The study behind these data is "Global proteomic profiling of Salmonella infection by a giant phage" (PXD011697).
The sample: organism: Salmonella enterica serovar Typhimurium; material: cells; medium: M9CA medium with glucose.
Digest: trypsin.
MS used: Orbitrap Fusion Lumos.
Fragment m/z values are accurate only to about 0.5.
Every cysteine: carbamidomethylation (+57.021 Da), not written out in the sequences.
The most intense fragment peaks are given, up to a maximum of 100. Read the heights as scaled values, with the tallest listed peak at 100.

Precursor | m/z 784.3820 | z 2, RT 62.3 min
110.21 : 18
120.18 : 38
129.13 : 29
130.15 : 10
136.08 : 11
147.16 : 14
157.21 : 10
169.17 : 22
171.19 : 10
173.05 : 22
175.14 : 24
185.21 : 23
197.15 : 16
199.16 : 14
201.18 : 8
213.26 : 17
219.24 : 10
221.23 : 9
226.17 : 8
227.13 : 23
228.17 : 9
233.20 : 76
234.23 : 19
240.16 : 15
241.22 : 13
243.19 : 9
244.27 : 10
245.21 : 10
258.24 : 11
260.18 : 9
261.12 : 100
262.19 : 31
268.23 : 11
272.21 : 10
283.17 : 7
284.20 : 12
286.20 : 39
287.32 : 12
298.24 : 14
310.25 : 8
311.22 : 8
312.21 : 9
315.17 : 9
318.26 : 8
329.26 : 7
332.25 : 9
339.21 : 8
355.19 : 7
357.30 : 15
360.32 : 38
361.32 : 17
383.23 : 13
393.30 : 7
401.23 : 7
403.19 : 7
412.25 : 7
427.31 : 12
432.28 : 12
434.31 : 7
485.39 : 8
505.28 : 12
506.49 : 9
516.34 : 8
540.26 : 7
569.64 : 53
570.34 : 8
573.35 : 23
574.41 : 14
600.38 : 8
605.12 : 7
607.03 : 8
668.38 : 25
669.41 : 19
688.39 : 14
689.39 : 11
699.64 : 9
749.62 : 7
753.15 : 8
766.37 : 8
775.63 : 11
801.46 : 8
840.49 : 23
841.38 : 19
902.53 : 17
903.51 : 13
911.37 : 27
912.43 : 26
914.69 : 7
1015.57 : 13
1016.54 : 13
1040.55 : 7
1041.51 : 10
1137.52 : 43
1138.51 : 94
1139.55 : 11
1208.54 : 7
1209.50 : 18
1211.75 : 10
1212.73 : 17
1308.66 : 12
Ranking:
* FIVAPEAGDYACVR, probability 99%
Modifications: only the fixed ones
Precursor error: -0.4 ppm
Matched intensity: 31%
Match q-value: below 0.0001
Precursor neutral mass: 1566.749 Da
Annotated peaks: 175.14 is y1, 434.31 is y3, 505.28 is y4, 668.38 is y5, 840.49 is y7, 911.37 is y8, 1040.55 is y9, 1137.52 is y10, 569.64 is y10++, 1208.54 is y11, 605.12 is y11++, 261.12 is b2, 360.32 is b3, 157.21 is y1-H2O, 766.37 is y6-NH3, 243.19 is b2-H2O, 233.20 is a2, 332.25 is a3, 403.19 is a4, 775.63 is prec-H2O++, 136.08 is Y immonium